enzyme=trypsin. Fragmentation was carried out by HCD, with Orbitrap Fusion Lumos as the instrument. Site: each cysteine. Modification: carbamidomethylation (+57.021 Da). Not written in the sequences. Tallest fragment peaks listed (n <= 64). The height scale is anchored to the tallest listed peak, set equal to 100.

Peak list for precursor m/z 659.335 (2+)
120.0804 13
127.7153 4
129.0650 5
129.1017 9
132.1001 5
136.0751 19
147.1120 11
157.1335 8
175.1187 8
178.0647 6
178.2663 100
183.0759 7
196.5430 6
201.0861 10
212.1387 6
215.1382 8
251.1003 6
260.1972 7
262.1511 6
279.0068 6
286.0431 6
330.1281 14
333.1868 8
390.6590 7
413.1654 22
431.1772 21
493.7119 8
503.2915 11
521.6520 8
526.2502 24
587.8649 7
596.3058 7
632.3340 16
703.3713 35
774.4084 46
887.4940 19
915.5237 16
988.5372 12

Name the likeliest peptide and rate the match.
(ac)-SAETLAAEAVASR (prob. 99%)

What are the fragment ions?
y8 774.4084, y7 703.3713, b5-H2O 526.2502, b4-H2O 413.1654, b4 431.1772, y9 887.4940, y6 632.3340, b3 330.1281, y10 988.5372, y5 503.2915, b2 201.0861, y3 333.1868, internal-TL 215.1382, y1 175.1187, b2-H2O 183.0759, y2 262.1511

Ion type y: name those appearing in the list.
y1, y2, y3, y5, y6, y7, y8, y9 and y10.